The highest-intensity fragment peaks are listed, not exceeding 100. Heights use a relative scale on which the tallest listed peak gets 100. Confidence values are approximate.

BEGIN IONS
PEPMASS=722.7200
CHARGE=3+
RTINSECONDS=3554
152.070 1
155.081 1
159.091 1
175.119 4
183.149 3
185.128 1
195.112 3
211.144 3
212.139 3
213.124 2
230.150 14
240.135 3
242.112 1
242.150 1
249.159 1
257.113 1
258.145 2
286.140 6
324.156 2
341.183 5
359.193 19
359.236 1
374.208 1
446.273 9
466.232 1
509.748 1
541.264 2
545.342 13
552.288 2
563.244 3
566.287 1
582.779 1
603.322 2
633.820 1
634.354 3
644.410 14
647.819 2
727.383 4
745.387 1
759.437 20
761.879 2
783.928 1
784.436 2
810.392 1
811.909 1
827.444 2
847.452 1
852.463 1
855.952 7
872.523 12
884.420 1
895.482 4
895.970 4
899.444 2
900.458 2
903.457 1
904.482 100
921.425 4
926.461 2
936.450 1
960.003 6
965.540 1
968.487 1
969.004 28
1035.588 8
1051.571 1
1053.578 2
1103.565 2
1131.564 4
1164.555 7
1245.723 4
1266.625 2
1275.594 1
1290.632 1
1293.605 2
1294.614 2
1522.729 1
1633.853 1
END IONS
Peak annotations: y1 +R 175.119, y3 +AL 359.236, y4 +S 446.273, y5 +V 545.342, y6 +V 644.410, y7 +D 759.437, y8 +L 872.523, y9 +Y 1035.588, y11 +PL 1245.723, y13 2+ +GE[+21.9819] 727.383, y14 2+ +L 783.928, y15 2+ +S 827.444, y16 2+ +G 855.952, y17 2+ +P 904.482, y17 3+ 603.322, y18 2+ +E 969.004, b2 +TK 230.150, b3 +E 359.193, b9 921.425, b10 2+ +P 509.748, b11 +L 1131.564, b11 2+ 566.287, b12 2+ +Y 647.819, b14 +LD 1522.729, b14 2+ 761.879, y16-NH3 2+ 847.452, y17-H2O 2+ 895.482, y17-NH3 2+ 895.970, y18-H2O 2+ 960.003, b2-H2O 212.139, b2-NH3 213.124, b3-H2O 341.183, a11 1103.565, internal PG 155.081, internal PL-CO 183.149, internal AL 185.128, internal PL 211.144, internal KE-H2O 240.135, internal PGS 242.112, internal KE 258.145, internal PLY 374.208, internal PGSLGE[+21.9819] 563.244, y14 2+ M+1 784.436
Putative peptide: TKEPGSLGEPLYLDVVSALR and a sodium ion in place of a proton (+21.982 Da), position not fixed by the fragments [very likely]
Protein: Pyruvate:ferredoxin oxidoreductase (nifJ, B0MBA7)
Residues: 330-349
Protein's organism: Anaerostipes caccae
Precursor neutral mass: 2165.138 Da

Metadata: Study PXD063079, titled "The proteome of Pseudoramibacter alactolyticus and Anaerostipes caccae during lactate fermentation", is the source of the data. Species in the dataset: Anaerostipes caccae and Pseudoramibacter alactolyticus. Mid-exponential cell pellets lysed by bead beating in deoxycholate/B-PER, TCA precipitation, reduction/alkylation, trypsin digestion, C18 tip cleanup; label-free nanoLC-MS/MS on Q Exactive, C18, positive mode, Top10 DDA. Sample conditions: material: cells; time: mid-exponential phase. Protease for the digest: trypsin. The mass spectrometer used was Q Exactive, with HCD as the fragmentation method.